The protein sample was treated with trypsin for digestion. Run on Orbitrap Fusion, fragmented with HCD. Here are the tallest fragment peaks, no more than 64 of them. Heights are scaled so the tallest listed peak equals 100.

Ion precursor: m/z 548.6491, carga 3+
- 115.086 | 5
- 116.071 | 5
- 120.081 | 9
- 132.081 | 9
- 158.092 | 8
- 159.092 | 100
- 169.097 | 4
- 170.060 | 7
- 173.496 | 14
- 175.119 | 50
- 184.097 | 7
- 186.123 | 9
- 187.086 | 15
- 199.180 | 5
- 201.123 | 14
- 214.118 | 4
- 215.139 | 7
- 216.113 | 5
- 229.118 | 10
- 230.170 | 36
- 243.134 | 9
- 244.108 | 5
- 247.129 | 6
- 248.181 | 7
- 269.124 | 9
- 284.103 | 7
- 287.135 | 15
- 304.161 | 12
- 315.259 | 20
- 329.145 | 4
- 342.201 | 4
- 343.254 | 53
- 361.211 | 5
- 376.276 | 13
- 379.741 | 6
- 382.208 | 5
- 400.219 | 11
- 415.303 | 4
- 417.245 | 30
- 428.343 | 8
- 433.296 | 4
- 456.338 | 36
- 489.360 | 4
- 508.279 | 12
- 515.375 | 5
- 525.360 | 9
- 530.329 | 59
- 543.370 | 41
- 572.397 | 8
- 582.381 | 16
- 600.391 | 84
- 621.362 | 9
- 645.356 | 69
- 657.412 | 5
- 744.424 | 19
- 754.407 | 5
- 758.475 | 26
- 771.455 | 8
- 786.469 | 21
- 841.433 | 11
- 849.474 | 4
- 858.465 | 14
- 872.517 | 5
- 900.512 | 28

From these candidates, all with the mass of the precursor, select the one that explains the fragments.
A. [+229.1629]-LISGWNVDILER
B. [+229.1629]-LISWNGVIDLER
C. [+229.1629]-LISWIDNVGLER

A, peptide [+229.1629]-LISGWNVDILER. b and y ions that find a matching peak: 13 for A, 9 for B and 6 for C.

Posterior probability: 0.99
Assignments:
  158.09 y1-NH3
  159.09 immonium W
  175.12 y1
  186.12 int. NV-CO
  201.12 int. IS
  214.12 int. NV
  215.14 int. LE-CO
  216.11 int. GW-CO
  229.12 int. DI
  230.17 intact tag
  243.13 int. LE
  244.11 int. GW
  287.14 y2-NH3
  304.16 y2
  315.26 a1
  329.15 int. NVD
  342.20 int. DIL
  343.25 b1
  400.22 y3-NH3
  417.25 y3
  428.34 a2
  456.34 b2
  515.38 a3
  525.36 b3-H2O
  530.33 y4
  543.37 b3
  572.40 a4
  582.38 b4-H2O
  600.39 b4
  645.36 y5
  744.42 y6
  758.48 a5
  786.47 b5
  841.43 y7-NH3
  858.47 y7
  872.52 a6
  900.51 b6